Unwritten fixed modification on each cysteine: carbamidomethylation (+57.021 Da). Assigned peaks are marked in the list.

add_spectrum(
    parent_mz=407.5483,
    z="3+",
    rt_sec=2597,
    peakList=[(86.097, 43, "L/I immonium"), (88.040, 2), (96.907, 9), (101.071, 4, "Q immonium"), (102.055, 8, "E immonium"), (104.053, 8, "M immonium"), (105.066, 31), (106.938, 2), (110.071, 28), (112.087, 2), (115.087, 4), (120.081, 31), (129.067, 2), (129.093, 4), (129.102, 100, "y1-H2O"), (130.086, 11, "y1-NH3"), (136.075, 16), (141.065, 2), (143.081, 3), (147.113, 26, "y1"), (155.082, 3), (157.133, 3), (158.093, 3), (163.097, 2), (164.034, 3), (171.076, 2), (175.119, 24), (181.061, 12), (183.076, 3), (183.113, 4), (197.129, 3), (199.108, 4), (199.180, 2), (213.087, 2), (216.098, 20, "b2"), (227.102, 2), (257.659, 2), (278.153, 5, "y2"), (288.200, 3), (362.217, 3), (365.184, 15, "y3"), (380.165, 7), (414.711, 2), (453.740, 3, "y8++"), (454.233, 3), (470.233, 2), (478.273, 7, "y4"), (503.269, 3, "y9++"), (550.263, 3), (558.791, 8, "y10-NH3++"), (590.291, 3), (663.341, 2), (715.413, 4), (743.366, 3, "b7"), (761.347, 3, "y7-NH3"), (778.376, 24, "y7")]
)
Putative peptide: SQVKNGEISMK
Confidence: 99%
Theoretical neutral mass: 1219.6231 Da
Error: -0.0 ppm
Measured neutral mass: 1219.623 Da
Cleavage: one end was not made by the enzyme

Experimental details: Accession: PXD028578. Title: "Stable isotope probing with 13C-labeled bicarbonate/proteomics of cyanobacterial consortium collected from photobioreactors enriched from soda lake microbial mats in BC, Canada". Source organism: Phormidium sp. OSCR. The sample: material: cell pellet; treatment: 13C-bicarbonate (2% 13C); setting: stirred photobioreactor, 16:8 h light:dark. The proteins underwent trypsin digestion. Mass spectrometer: Q Exactive. Fragmentation method: HCD.